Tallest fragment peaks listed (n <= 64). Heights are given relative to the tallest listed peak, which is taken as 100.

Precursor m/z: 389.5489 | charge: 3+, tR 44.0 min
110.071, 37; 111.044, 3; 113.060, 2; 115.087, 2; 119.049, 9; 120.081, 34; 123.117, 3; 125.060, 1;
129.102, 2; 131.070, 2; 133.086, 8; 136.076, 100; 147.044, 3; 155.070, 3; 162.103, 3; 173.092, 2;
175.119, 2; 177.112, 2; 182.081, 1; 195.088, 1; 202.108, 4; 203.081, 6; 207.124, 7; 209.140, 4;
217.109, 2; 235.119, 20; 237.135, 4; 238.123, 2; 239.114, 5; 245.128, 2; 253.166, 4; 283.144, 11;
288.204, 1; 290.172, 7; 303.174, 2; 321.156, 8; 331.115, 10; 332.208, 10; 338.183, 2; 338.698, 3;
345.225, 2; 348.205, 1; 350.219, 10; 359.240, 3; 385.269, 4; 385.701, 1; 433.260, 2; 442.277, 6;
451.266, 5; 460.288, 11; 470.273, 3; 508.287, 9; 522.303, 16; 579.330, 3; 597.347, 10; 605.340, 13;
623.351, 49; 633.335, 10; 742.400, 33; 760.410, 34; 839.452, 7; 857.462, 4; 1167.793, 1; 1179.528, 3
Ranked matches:
#1 HVLPDPGLRY 0.99
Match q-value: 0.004
Organism: Homo sapiens
Order not shown by the fragments: H1-V2, P4-D5
Annotated peaks: imm H at 110.071, imm Y at 136.076, y1 at 182.081, a2 at 209.140, b2 at 237.135, y5(2+) at 303.174, y2-NH3 at 321.156, b3-H2O at 332.208, y2 at 338.183, b3 at 350.219, y3 at 451.266, y4 at 508.287, y5 at 605.340

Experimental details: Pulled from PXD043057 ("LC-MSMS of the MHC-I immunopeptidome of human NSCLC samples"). The specimen is from Homo sapiens. Sample conditions: material: lung tumor tissue; clinical group: non-small cell lung carcinoma; extract: MHC class I immunoprecipitation (W6/32), eluted peptides. Enzyme: none (no digestion step). The experiment used orbitrap as its mass spectrometer.